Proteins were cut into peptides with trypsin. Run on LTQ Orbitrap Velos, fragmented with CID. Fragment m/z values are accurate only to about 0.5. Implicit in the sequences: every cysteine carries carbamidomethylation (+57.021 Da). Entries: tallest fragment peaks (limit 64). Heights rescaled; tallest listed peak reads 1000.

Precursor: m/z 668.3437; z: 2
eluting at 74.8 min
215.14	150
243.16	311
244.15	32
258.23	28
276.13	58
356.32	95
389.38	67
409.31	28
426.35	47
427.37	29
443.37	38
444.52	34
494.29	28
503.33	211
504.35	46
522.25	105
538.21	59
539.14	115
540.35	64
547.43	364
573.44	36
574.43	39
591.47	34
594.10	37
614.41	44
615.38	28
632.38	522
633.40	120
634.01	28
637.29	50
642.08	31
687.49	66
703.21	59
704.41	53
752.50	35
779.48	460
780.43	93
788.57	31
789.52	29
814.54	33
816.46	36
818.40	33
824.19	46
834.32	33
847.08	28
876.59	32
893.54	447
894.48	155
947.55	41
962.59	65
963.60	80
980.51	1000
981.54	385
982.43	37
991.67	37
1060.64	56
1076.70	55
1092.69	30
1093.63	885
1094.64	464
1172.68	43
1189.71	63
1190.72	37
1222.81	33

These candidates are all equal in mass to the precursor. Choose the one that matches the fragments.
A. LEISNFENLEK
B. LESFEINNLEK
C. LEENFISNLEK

Candidate A, LEISNFENLEK.

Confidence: 0.99
Assigned peaks:
- 276.13: y_2
- 389.38: y_3
- 503.33: y_4
- 632.38: y_5
- 779.48: y_6
- 893.54: y_7
- 980.51: y_8
- 1093.63: y_9
- 547.43: y_9 2+
- 1222.81: y_10
- 243.16: b_2
- 356.32: b_3
- 443.37: b_4
- 704.41: b_6
- 947.55: b_8
- 1060.64: b_9
- 1189.71: b_10
- 258.23: y_2-H2O
- 614.41: y_5-H2O
- 962.59: y_8-H2O
- 963.60: y_8-NH3
- 1076.70: y_9-NH3
- 687.49: b_6-NH3
- 816.46: b_7-NH3
- 1172.68: b_10-NH3
- 215.14: a_2
- 504.35: y_4 13C
- 633.40: y_5 13C
- 780.43: y_6 13C
- 894.48: y_7 13C
- 981.54: y_8 13C
- 1094.64: y_9 13C
- 1190.72: b_10 13C